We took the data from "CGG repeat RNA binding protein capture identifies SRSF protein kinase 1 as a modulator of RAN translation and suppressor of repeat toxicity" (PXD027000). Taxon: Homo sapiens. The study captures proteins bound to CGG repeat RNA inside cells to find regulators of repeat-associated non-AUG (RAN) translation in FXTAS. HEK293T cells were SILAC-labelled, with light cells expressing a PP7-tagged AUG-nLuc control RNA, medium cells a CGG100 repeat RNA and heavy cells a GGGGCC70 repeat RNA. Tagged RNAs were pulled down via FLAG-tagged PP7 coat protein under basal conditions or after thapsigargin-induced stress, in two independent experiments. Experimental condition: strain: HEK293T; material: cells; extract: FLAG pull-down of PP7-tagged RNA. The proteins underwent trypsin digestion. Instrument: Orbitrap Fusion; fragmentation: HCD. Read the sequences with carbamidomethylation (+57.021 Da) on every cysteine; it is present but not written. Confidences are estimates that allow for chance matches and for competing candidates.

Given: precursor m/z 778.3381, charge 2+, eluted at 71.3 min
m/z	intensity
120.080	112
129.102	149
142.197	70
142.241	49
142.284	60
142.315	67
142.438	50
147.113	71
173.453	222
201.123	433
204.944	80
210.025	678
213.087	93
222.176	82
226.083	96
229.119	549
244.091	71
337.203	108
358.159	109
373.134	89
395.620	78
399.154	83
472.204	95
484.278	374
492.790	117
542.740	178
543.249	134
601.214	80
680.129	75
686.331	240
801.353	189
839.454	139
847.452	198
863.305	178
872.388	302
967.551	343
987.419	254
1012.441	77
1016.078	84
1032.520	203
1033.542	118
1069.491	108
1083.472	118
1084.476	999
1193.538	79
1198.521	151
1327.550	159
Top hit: VEENPDADSDFDAK[+4.0251] [0.99]
Modifications: a SILAC label on K14 | Precursor mass error: -0.5 ppm | Backbone bonds with an ion: 10 of 13 | Source protein: Nuclear speckle splicing regulatory protein 1 (NSRP1, Q9H0G5) | Precursor neutral mass: 1554.662 Da | Order not fixed by the main ion series: V1-E2, S9-D10, A13-K14
Fragment annotation: {"y2 +AK[+4.0251]": 222.176, "y3 +D": 337.203, "y4 +F": 484.278, "y6 +SD": 686.331, "y7 +D": 801.353, "y8 +A": 872.388, "y9 +D": 987.419, "y10 +P": 1084.476, "y10 2+": 542.740, "y11 +N": 1198.521, "y12 +E": 1327.550, "b2 +VE": 229.119, "b3 +E": 358.159, "b4 +N": 472.204, "a2": 201.123, "internal PD": 213.087, "internal EN-H2O": 226.083, "internal EN": 244.091, "internal EEN": 373.134, "internal PDAD": 399.154, "internal PDADSD": 601.214, "imm. F": 120.080}